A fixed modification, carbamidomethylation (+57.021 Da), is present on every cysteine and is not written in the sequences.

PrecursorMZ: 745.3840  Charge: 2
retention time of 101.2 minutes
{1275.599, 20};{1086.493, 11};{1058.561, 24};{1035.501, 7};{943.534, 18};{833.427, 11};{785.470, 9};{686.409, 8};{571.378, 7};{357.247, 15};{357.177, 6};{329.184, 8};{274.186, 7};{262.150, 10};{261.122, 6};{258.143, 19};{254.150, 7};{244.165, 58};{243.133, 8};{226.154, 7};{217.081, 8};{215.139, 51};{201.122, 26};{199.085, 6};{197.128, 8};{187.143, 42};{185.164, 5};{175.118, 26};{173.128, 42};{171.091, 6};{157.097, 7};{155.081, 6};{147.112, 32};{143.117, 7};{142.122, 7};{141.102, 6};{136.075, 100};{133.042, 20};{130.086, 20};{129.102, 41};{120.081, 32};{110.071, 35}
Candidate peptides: {"ITGCDSAVDLTLPK": "99%"}
Mods: only the fixed ones | Molecular formula: C63H108N16O23S | Calculated mass: 1488.7494 Da | Error: +2.7 ppm | Matched intensity: 51% | Cleavages seen: 9 of 13 | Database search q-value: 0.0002 | Source protein: Sec1 family domain-containing protein 2 (Scfd2, Q8BTY8) | Residues: 519-532 | Organism: Mus musculus | Measured neutral mass: 1488.753 Da
Assignments: 129.10: y1-H2O+, 130.09: y1-NH3+, 133.04: immonium C(cam), 147.11: y1+, 187.14: a2+, 197.13: b2-H2O+, 215.14: b2+, 226.15: y2-H2O+, 244.17: y2+, 254.15: b3-H2O+, 258.14: internal SAV, 357.25: y3+, 571.38: y5+, 686.41: y6+, 785.47: y7+, 943.53: y9+, 1058.56: y10+, 1275.60: y12+

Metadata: The sample was prepared from Mus musculus. Conditions of this sample: material: whole brain lysate immunoprecipitate; treatment: anti-Gαo IP, GDP; dose: 100 µM nucleotide; extract: gel plug in-gel tryptic digest. The peptides result from digestion with trypsin. Instrument | Q Exactive Plus.